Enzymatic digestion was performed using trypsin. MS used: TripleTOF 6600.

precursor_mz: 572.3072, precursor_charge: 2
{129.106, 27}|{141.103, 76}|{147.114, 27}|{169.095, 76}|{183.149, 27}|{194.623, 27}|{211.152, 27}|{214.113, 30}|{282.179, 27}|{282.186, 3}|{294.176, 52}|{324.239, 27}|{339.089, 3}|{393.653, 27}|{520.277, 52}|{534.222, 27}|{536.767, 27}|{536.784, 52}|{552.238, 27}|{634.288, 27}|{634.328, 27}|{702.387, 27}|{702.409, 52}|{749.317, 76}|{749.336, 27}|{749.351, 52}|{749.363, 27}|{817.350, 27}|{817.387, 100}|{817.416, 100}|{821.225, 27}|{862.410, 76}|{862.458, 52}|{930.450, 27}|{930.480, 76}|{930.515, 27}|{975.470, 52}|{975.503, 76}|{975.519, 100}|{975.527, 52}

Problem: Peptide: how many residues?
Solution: 10 residues.

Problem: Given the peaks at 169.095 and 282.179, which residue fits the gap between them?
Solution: Here the gap is 113.084, a match for leucine or isoleucine (L/I) with its residue mass of 113.084.

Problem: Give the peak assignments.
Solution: y1 +K (147.114); y2 +F (294.176); y4 +PE (520.277); y5 +N (634.328); y6 +D (749.351); y7 +I (862.410); y8 +L (975.519); y9²⁺ +P (536.784); b2 +AP (169.095); b3 +L (282.179); a2 (141.103)

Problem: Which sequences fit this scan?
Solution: APLIDNPEFK [almost certain]